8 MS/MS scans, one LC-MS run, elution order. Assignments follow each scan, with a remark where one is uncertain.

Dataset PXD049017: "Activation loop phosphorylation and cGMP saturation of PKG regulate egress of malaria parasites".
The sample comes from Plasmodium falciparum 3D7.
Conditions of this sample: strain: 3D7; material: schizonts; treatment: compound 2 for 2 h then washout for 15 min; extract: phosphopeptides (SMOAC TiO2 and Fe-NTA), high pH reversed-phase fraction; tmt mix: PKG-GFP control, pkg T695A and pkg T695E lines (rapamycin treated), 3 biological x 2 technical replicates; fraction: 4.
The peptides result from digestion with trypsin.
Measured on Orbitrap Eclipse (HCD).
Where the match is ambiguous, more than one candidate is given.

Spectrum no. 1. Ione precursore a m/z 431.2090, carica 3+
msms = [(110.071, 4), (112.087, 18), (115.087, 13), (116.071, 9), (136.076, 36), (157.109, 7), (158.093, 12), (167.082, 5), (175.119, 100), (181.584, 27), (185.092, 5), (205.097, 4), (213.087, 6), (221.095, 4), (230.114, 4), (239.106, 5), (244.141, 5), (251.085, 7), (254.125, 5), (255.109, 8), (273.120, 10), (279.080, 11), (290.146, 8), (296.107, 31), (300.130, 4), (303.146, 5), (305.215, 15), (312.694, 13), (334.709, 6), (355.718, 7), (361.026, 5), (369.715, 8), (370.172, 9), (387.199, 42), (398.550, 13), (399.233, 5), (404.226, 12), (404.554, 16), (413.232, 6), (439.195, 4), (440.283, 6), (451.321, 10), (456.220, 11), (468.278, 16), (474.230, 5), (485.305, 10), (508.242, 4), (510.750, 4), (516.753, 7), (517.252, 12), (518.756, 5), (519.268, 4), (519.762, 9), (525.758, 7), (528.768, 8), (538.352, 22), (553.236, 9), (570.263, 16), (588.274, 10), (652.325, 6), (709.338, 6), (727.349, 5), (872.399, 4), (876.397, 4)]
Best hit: [+304.2071]-YRNS[+79.9663]PDR, 99%
Precursor error: +0.7 ppm | Cleavages seen: 6 of 6
Annotation:
175.12,y1 +R
290.15,y2 +D
387.20,y3 +P
468.28,b1 +[+304.2071]-Y
312.69,b2++ +R
369.72,b3++ +N
157.11,y1-H2O
158.09,y1-NH3
273.12,y2-NH3
370.17,y3-NH3
456.22,y4-H3PO4
570.26,y5-H3PO4
404.23,b4-H3PO4++
440.28,a1
398.55,p-H3PO4+++
185.09,int. PD-CO
213.09,int. PD
112.09,immonium R-NH3
136.08,immonium Y
305.22,intact tag

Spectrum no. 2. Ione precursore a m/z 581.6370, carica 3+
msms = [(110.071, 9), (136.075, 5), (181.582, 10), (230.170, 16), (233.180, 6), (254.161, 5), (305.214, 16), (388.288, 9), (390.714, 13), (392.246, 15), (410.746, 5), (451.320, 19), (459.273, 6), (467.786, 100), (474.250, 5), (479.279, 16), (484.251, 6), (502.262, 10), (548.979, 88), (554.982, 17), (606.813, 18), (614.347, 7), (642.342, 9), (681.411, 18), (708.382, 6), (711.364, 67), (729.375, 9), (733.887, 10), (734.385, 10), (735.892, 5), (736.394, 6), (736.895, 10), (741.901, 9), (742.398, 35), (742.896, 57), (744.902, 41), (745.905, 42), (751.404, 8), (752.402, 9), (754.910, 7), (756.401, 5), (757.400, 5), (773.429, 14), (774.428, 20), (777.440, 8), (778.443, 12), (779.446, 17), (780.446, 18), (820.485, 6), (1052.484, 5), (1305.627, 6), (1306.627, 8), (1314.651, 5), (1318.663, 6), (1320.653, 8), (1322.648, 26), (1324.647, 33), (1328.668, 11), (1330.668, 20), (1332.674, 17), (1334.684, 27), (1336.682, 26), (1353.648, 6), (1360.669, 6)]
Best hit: [+304.2071]-SSYS[+79.9663]PRTEK[+304.2071], 99%
Precursor error: -0.3 ppm | Cleavages seen: 6 of 8
Annotation:
451.32,y1 +K[+304.2071]
681.41,y3 +TE
467.79,y5++ +PR
392.25,b1 +[+304.2071]-S
479.28,b2 +S
642.34,b3 +Y
820.49,y4-NH3
410.75,y4-NH3++
459.27,y5-NH3++
711.36,b4-H3PO4
614.35,a3
548.98,p-H3PO4+++
484.25,int. PRTE
136.08,immonium Y
305.21,intact tag

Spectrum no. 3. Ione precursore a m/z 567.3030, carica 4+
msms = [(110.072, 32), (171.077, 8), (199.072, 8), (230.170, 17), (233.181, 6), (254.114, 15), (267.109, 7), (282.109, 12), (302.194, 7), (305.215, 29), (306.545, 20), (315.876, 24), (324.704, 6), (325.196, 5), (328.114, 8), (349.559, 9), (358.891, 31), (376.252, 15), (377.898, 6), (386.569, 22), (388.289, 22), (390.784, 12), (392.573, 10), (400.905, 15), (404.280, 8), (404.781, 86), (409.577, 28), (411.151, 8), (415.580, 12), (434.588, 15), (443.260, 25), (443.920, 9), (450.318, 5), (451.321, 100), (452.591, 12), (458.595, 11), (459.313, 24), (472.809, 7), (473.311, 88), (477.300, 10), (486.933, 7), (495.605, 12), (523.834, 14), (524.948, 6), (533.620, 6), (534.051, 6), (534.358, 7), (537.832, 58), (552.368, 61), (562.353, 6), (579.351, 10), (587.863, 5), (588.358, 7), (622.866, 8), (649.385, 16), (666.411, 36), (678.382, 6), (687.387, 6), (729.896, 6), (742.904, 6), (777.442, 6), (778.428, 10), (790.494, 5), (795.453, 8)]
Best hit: [+304.2071]-AK[+304.2071]HET[+79.9663]SEENTK[+304.2071], 55%; alternatively [+304.2071]-AK[+304.2071]HETS[+79.9663]EENTK[+304.2071], 40%
Annotation, taking the likeliest candidate:
451.32,y1 +K[+304.2071]
552.37,y2 +T
666.41,y3 +N
795.45,y4 +E
376.25,b1 +[+304.2071]-A
404.78,b2++ +K[+304.2071]
473.31,b3++ +H
315.88,b3+++
537.83,b4++ +E
358.89,b4+++
534.36,y2-H2O
649.39,y3-NH3
324.70,y3-H2O++
325.20,y3-NH3++
777.44,y4-H2O
778.43,y4-NH3
579.35,b5-H3PO4++
622.87,b6-H3PO4++
687.39,b7-H3PO4++
267.11,int. HE
110.07,immonium H
305.22,intact tag

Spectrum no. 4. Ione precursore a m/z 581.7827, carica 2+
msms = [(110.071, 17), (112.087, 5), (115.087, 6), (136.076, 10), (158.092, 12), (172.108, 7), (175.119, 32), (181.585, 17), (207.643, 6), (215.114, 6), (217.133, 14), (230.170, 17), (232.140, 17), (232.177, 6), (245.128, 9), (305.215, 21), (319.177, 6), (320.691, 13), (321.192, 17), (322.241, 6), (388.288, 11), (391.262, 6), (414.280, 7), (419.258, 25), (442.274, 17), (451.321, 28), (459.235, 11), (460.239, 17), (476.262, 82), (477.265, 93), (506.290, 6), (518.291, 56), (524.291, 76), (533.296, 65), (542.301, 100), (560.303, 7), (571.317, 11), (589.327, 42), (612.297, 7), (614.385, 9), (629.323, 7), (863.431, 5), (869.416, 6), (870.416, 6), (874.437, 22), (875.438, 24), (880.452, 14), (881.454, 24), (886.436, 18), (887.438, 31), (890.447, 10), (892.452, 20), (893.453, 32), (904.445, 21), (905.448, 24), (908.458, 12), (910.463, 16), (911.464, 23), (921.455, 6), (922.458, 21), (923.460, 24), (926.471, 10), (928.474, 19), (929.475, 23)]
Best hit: [+304.2071]-NST[+79.9663]PFGR, 98%
Precursor error: +0.4 ppm | Cleavages seen: 5 of 6
Annotation:
175.12,y1 +R
232.14,y2 +G
476.26,y4 +PF
419.26,b1 +[+304.2071]-N
506.29,b2 +S
158.09,y1-NH3
215.11,y2-NH3
459.24,y4-NH3
589.33,b3-H3PO4
391.26,a1
112.09,immonium R-NH3
305.22,intact tag

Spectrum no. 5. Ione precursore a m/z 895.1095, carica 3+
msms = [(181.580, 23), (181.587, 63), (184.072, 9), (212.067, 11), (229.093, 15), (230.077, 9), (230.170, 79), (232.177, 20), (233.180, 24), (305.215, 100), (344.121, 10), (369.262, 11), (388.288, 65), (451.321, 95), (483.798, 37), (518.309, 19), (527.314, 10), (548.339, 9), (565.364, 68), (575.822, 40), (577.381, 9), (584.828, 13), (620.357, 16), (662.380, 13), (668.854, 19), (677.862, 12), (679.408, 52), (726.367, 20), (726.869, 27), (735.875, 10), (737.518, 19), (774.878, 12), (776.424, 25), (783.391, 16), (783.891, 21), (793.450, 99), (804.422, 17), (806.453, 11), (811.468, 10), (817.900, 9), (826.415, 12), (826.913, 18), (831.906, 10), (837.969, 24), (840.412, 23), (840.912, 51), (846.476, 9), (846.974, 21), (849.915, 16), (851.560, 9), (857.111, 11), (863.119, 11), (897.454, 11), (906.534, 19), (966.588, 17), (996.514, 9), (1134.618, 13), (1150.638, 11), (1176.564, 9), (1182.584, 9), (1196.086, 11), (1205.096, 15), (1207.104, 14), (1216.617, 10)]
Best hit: [+304.2071]-K[+304.2071]NDS[+79.9663]DADDNNINNNK[+304.2071], 99%
Precursor error: -0.0 ppm | Cleavages seen: 9 of 14
Annotation:
451.32,y1 +K[+304.2071]
565.36,y2 +N
679.41,y3 +N
793.45,y4 +N
906.53,y5 +I
1134.62,y7 +NN
737.52,b1 +[+304.2071]-K[+304.2071]
369.26,b1++
851.56,b2 +N
966.59,b3 +D
483.80,b3++
548.34,y2-NH3
662.38,y3-NH3
776.42,y4-NH3
518.31,b4-H3PO4++
1150.64,b5-H3PO4
575.82,b5-H3PO4++
668.85,b7-H3PO4++
726.37,b8-H3PO4++
783.39,b9-H3PO4++
840.41,b10-H3PO4++
229.09,int. NN
230.08,int. ND
344.12,int. DNN
305.22,intact tag
726.87,b8-H3PO4++ 13C
783.89,b9-H3PO4++ 13C

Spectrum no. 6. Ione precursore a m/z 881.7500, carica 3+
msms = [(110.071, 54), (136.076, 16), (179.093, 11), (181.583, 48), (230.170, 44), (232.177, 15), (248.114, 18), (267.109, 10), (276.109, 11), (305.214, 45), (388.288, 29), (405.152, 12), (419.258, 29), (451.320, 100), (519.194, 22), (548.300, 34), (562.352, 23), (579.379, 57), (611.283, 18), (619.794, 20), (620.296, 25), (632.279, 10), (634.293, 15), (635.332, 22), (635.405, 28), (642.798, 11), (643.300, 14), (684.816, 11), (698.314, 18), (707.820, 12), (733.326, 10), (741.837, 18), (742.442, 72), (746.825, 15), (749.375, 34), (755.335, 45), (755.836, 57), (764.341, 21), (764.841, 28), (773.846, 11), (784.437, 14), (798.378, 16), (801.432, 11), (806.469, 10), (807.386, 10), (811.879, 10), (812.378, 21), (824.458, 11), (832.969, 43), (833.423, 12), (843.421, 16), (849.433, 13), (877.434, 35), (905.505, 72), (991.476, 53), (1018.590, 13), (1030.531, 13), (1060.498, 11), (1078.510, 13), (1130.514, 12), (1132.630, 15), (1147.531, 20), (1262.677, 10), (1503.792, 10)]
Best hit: [+304.2071]-NESNQNSS[+79.9663]HENIYYQK[+304.2071], 90%; alternatively [+304.2071]-NESNQNS[+79.9663]SHENIYYQK[+304.2071], 5%
Precursor error: +0.9 ppm | Cleavages seen: 13 of 15
Annotation, taking the likeliest candidate:
451.32,y1 +K[+304.2071]
579.38,y2 +Q
742.44,y3 +Y
905.51,y4 +Y
1018.59,y5 +I
1132.63,y6 +N
419.26,b1 +[+304.2071]-N
548.30,b2 +E
635.33,b3 +S
749.38,b4 +N
877.43,b5 +Q
991.48,b6 +N
1078.51,b7 +S
562.35,y2-NH3
1060.50,b7-H2O
1147.53,b8-H3PO4
642.80,b9-H3PO4++
764.34,b11-H3PO4++
849.43,a5
267.11,int. HE
110.07,immonium H
136.08,immonium Y
305.21,intact tag
643.30,b9-H3PO4++ 13C
764.84,b11-H3PO4++ 13C

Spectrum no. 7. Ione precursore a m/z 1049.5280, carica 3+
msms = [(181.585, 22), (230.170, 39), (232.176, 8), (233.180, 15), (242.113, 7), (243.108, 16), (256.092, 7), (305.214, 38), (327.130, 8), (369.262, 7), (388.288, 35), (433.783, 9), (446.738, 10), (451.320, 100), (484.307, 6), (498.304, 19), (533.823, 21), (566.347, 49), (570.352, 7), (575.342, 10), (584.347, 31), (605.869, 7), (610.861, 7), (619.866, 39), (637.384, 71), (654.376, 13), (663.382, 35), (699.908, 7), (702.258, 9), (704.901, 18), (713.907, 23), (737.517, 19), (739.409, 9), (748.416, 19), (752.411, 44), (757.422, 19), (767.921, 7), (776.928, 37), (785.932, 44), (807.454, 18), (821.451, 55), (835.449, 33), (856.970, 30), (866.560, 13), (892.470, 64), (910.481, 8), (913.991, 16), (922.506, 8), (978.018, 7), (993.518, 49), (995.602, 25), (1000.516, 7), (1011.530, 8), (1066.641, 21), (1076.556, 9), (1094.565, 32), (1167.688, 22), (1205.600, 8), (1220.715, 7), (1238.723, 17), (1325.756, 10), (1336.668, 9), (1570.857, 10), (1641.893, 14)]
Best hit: [+304.2071]-K[+304.2071]EEATASTSGAANQTTGT[+79.9663]DADK[+304.2071], 80%; alternatively [+304.2071]-K[+304.2071]EEATASTSGAANQT[+79.9663]TGTDADK[+304.2071], 10%; alternatively [+304.2071]-K[+304.2071]EEATASTSGAANQTT[+79.9663]GTDADK[+304.2071], 5%
Annotation, taking the likeliest candidate:
451.32,y1 +K[+304.2071]
566.35,y2 +D
637.38,y3 +A
752.41,y4 +D
737.52,b1 +[+304.2071]-K[+304.2071]
369.26,b1++
866.56,b2 +E
433.78,b2++
995.60,b3 +E
498.30,b3++
1066.64,b4 +A
533.82,b4++
1167.69,b5 +T
584.35,b5++
1238.72,b6 +A
619.87,b6++
1325.76,b7 +S
663.38,b7++
713.91,b8++ +T
757.42,b9++ +S
1570.86,b10 +G
785.93,b10++
1641.89,b11 +A
821.45,b11++
856.97,b12++ +A
913.99,b13++ +N
978.02,b14++ +Q
835.45,y5-H3PO4
892.47,y6-H3PO4
446.74,y6-H3PO4++
993.52,y7-H3PO4
1094.57,y8-H3PO4
1336.67,y10-H3PO4
575.34,b5-H2O++
1220.72,b6-H2O
610.86,b6-H2O++
654.38,b7-H2O++
704.90,b8-H2O++
748.42,b9-H2O++
776.93,b10-H2O++
243.11,int. NQ
305.21,intact tag

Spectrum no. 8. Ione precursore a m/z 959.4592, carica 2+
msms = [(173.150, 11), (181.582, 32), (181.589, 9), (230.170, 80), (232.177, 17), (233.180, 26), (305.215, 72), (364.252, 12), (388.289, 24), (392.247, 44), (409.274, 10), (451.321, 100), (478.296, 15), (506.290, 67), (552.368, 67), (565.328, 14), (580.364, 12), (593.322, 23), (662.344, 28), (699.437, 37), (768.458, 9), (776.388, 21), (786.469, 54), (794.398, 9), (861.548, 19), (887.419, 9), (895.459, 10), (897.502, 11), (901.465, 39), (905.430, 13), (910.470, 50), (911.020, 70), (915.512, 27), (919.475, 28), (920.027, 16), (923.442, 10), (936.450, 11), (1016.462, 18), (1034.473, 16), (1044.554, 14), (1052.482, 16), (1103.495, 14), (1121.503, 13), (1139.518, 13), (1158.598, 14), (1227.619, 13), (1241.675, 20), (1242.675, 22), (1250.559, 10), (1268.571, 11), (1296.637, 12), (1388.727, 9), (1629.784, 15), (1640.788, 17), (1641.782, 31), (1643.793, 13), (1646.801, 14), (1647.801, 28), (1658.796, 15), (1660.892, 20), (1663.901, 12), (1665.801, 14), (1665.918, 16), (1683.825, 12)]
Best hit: [+304.2071]-SNSS[+79.9663]NEESFTK[+304.2071], 99%
Precursor error: +1.3 ppm | Cleavages seen: 10 of 10
Annotation:
451.32,y1 +K[+304.2071]
552.37,y2 +T
699.44,y3 +F
786.47,y4 +S
915.51,y5 +E
1044.55,y6 +E
1158.60,y7 +N
392.25,b1 +[+304.2071]-S
506.29,b2 +N
593.32,b3 +S
768.46,y4-H2O
897.50,y5-H2O
1227.62,y8-H3PO4
662.34,b4-H3PO4
776.39,b5-H3PO4
905.43,b6-H3PO4
1034.47,b7-H3PO4
1121.50,b8-H3PO4
1268.57,b9-H3PO4
364.25,a1
478.30,a2
565.33,a3
910.47,p-H3PO4++
305.22,intact tag